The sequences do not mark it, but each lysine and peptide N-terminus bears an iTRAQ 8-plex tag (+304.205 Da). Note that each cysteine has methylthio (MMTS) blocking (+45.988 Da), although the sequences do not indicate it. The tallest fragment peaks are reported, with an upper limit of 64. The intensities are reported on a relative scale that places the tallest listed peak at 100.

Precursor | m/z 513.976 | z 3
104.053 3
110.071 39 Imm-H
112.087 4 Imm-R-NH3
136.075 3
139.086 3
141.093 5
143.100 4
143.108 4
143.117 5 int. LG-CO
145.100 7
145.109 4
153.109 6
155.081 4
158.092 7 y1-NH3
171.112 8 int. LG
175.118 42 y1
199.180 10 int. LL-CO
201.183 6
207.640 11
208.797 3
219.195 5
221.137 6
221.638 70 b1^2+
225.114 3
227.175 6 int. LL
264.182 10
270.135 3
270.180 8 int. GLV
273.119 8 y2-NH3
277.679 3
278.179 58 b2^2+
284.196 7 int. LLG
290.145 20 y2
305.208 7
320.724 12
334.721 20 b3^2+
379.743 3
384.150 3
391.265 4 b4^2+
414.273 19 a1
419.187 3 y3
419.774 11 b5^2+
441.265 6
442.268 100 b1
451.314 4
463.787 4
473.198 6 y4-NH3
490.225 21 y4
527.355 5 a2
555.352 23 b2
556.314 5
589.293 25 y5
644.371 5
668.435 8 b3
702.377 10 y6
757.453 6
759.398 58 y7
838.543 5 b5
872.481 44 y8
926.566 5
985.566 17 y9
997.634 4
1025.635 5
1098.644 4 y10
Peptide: HLLLGLVAEDR
Certainty: very high, 99%
Elemental formula: C62[13C]7H118N19[15N]O19
Bond coverage: 10 of 10
Precursor neutral mass: 1538.906 Da

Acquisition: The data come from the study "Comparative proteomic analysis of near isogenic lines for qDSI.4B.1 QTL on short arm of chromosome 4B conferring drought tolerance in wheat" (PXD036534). This sample is of Triticum aestivum origin. Protease: trypsin. The experiment used Q Exactive HF as its mass spectrometer.